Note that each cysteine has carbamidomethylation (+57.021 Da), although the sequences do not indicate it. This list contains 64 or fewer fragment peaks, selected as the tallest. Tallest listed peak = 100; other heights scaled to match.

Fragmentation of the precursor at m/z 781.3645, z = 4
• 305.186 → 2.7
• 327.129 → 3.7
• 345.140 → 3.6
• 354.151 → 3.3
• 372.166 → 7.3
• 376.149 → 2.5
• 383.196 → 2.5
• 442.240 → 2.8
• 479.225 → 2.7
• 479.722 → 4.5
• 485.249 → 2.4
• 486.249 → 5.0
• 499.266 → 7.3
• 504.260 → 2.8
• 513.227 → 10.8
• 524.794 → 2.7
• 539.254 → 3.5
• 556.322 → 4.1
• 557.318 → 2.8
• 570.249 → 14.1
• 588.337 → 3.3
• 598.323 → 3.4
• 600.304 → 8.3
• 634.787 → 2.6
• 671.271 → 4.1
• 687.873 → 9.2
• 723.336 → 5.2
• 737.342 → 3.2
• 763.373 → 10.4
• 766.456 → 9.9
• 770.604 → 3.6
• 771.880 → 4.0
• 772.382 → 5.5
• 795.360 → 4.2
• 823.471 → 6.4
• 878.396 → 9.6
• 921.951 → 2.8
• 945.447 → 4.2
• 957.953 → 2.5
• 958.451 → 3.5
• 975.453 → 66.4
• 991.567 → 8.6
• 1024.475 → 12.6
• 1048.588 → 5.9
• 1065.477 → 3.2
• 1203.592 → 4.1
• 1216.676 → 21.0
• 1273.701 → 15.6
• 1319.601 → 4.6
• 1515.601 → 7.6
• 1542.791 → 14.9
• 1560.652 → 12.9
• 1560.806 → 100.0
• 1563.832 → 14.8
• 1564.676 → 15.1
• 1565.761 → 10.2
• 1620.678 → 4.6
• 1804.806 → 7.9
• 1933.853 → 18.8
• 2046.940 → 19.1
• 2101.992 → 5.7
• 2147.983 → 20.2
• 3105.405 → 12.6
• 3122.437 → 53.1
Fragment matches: 442.240 y_4 | 499.266 y_5 | 600.304 y_6 | 763.373 y_7 | 878.396 y_8 | 975.453 y_9 | 1319.601 y_24(2+) | 372.166 b_3 | 485.249 b_4 | 1620.678 b_14 | 1804.806 b_16 | 1933.853 b_17 | 2046.940 b_18 | 2147.983 b_19 | 479.225 y_9-18(2+) | 479.722 y_9-17(2+) | 354.151 b_3-18 | 3122.437 parent | 376.149 int. PDY
Proposed sequence: AYHIYSSEENSTTHIAELTPDYTGHTGK
Assignment confidence: probable
Molecular formula: C136H200N36O49; Precursor mass error: +0.8 ppm; Taxon: Akkermansia muciniphila; Measured neutral mass: 3121.429 Da; Residues whose order the peaks leave open: A1-H3, Y5-H14, I15-A16, H25-K28

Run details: Origin (species): Akkermansia muciniphila ATCC BAA-835. Experimental condition: strain: ATCC BAA-835; treatment: monoculture; medium: BHI base medium; material: cell pellet; time: 24 h. Digestion protease: trypsin. What were the spectra measured on? timsTOF Pro.